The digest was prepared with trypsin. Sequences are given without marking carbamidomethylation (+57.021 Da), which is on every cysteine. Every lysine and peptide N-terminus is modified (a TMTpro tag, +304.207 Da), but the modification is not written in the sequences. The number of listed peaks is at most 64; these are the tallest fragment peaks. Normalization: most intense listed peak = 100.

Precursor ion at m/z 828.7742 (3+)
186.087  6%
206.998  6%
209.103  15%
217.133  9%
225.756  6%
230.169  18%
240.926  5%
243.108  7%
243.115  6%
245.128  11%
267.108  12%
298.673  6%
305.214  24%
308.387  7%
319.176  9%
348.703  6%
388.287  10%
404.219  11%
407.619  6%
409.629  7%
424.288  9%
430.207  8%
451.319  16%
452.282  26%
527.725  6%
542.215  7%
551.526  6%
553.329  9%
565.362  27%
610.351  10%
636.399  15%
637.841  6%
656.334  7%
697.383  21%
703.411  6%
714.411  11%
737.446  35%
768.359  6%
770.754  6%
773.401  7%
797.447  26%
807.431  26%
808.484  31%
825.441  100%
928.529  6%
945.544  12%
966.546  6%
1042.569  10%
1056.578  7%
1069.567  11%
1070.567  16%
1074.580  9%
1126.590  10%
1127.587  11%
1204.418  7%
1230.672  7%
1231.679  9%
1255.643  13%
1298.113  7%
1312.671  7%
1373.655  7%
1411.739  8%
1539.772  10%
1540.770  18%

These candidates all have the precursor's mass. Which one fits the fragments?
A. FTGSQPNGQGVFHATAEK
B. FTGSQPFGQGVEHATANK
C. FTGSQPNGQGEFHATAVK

Candidate B, FTGSQPFGQGVEHATANK. Matched ions (b and y): 6 for A, 16 for B and 6 for C.

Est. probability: 0.99
Marked peaks: b5 (825.441), y4 (737.446), y5 (808.484), y2 (565.362), a5 (797.447), b1 (452.282), b5-H2O (807.431), cleaved tag (305.214), b4 (697.383), b12 isotope (1540.770), y1 (451.319), y3 (636.399), int. HA (209.103), y6 (945.544), int. EH (267.108), b8 isotope (1127.587), b7 (1069.567), int. PF (245.128), b3 (610.351), b12 (1539.772), b8 (1126.590), b2 (553.329), int. PF-CO (217.133), y9 isotope (1231.679), a1 (424.288), y7 (1074.580), int. QPFG (430.207), y9 (1230.672), int. GQG (243.108), y7-H2O (1056.578), y12-NH3++ (773.401), int. GQ (186.087)